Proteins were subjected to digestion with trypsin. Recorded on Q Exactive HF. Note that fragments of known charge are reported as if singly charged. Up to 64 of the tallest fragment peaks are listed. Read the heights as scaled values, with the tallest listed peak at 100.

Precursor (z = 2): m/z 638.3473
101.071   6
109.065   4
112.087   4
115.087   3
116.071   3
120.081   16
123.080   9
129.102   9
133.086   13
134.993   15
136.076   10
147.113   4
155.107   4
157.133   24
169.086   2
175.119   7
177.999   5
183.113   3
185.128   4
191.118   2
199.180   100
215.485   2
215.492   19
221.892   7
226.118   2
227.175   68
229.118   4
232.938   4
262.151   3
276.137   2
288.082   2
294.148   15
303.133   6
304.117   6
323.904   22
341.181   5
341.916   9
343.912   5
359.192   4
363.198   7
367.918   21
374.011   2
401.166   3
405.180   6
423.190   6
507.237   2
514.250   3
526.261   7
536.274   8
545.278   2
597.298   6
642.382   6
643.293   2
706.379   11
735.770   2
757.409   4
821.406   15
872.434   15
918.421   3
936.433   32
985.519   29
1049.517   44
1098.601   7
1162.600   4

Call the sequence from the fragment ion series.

For precursor m/z 638.3473 and charge 2+: neutral mass 1274.680 Da.

y ions read from the C-terminal end; the starting point is water plus a proton (19.018):
y1 147.113: +128.095 = K
y2 294.148: +147.035 = M(+15.99)
y3 423.190: +129.042 = E
y4 536.274: +113.084 = L/I
y6 706.379: +170.105 = a gap that could be A + V, or G + L/I
y7 821.406: +115.027 = D
y8 936.433: +115.027 = D
y9 1049.517: +113.084 = L/I
y10 1162.600: +113.083 = L/I
The whole peptide (MH+) lies 113.09 above the last y ion, matching L/I

What the steps support is LLLDD[170.105]LEM[+15.9949]K; they leave the rest open. L stands for leucine or isoleucine, which have the same mass.

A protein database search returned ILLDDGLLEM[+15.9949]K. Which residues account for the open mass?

170.105 Da is GL, whose residues add up to 170.106.
The peptide's calculated mass is 1274.679 Da.

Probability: 99%
Fragment assignments:
129.102	y1-H2O
147.113	y1
199.180	a2
227.175	b2
229.118	LD internal
276.137	y2-H2O
288.082	DDG internal
294.148	y2
359.192	y3-CH4SO
401.166	LDDG internal
405.180	y3-H2O
423.190	y3
536.274	y4
642.382	y6-CH4SO
706.379	y6
757.409	y7-CH4SO
821.406	y7
872.434	y8-CH4SO
918.421	y8-H2O
936.433	y8
985.519	y9-CH4SO
1049.517	y9
1098.601	y10-CH4SO
1162.600	y10